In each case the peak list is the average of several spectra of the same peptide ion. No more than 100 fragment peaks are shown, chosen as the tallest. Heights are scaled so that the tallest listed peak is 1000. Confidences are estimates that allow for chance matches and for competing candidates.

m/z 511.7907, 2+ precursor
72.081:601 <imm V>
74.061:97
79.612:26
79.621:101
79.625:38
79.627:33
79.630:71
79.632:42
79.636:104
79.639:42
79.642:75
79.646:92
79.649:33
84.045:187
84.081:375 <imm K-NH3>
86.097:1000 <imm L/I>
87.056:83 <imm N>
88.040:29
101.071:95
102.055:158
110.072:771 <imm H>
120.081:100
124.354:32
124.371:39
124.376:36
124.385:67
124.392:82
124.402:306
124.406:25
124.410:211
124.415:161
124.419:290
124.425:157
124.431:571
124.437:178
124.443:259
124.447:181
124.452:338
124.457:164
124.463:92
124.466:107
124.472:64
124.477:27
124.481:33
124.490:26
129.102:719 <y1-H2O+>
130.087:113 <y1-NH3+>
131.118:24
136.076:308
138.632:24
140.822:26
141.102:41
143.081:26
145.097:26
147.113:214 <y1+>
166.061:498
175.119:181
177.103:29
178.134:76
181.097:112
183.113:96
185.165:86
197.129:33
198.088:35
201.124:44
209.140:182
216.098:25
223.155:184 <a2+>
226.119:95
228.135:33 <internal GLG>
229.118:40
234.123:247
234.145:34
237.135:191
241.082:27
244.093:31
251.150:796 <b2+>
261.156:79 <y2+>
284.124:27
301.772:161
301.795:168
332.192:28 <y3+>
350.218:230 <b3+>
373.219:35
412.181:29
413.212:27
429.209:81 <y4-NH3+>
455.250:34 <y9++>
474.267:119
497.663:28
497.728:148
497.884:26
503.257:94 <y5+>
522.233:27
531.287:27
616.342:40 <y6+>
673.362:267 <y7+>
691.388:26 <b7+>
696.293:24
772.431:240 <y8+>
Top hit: IHVGLGNANK
Estimated probability: 0.99
Also possible: none in contention
Formula: C44H75N15O13; Monoisotopic mass: 1021.5669 Da; Backbone bonds with an ion: 8 of 9; Species: Escherichia coli

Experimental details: Sampled organism(s): Escherichia coli. The peptide ions were fragmented by HCD.